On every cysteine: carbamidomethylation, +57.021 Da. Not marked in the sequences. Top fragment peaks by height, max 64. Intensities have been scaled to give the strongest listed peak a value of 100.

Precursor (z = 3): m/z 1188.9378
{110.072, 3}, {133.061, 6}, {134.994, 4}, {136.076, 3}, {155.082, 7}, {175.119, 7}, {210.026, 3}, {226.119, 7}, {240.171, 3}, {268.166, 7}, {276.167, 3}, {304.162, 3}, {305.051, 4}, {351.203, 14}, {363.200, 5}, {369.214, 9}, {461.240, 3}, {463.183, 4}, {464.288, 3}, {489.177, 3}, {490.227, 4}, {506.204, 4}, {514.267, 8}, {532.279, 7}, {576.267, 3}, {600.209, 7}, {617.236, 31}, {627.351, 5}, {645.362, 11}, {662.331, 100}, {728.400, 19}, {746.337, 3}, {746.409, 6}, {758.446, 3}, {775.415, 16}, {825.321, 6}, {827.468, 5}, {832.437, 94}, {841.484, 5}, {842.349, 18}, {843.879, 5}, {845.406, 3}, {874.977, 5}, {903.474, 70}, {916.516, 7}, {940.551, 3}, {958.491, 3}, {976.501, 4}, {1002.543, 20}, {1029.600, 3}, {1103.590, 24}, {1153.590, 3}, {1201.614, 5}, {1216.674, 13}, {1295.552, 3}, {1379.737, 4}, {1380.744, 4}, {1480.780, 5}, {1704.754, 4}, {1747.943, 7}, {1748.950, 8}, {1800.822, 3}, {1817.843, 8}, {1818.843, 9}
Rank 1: MENNQPQPSYDLSTVLPGLTYLTVAGIPAMSTR
Certainty: secure, 99%
Alternative assignments: none close
Modifications: none | Error: +7.7 ppm | Source protein: Sarcoma antigen 1 (SAGE1, Q9NXZ1) | Taxon: Homo sapiens | Precursor neutral mass: 3563.792 Da | Residues whose order the peaks leave open: M1-N4, P6-Q7, P8-V15, P17-L19, P28-M30
Fragment ions:
136.076 imm Y
155.082 internal PG
175.119 y1+
226.119 internal QP
268.166 internal LPG
276.167 y2+
363.200 y3+
369.214 internal PGLT
463.183 internal PSYD
489.177 b4+
532.279 internal PGLTY
576.267 internal PSYDL
600.209 b5-NH3+
617.236 b5+
645.362 internal PGLTYL
662.331 y6+
775.415 y7+
825.321 b7-NH3+
832.437 y8+
842.349 b7+
903.474 y9+
1002.543 y10+
1103.590 y11+
1216.674 y12+
1379.737 y13+
1380.744 y13+ isotope
1480.780 y14+
1704.754 b15+
1747.943 y17+
1748.950 y17+ isotope
1800.822 b16-NH3+
1817.843 b16+
1818.843 b16+ isotope

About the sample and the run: Origin (species): Homo sapiens. Sample conditions: strain: U2OS; material: cells; method: Q Exactive HF; fraction: F3. Protease used: trypsin. Precursors were fragmented using HCD.